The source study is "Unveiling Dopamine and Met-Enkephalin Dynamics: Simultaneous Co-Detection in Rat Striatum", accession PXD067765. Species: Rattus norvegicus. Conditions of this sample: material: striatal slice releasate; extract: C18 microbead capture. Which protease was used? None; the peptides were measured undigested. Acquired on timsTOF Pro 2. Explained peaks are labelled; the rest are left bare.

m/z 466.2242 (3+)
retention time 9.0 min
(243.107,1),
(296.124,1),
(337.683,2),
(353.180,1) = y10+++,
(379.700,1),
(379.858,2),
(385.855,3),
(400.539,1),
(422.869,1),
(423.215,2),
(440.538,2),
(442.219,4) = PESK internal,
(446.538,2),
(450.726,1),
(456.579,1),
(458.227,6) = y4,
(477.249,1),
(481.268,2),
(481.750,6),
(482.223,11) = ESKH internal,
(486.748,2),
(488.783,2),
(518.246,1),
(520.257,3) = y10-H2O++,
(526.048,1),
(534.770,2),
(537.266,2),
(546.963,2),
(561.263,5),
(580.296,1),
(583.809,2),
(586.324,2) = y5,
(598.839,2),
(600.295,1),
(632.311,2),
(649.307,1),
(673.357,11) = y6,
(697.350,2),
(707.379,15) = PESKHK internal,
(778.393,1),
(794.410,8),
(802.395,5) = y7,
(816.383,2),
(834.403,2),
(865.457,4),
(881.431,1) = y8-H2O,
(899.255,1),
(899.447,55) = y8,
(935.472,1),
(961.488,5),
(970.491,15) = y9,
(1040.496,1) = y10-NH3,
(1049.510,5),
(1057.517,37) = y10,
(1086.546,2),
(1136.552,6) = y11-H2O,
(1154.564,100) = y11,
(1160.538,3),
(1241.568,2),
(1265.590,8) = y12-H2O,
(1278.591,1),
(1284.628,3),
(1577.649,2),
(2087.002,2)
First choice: [Acetyl]-AEPSAPESKHKSS
How sure: 0.99
Alternatives: none
Modified residues: acetylation on the N-terminus | Calculated mass: 1395.6630 Da | Precursor error: -8.8 ppm | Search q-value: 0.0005 | Stretches of unproven order: A1-E2, H10-S13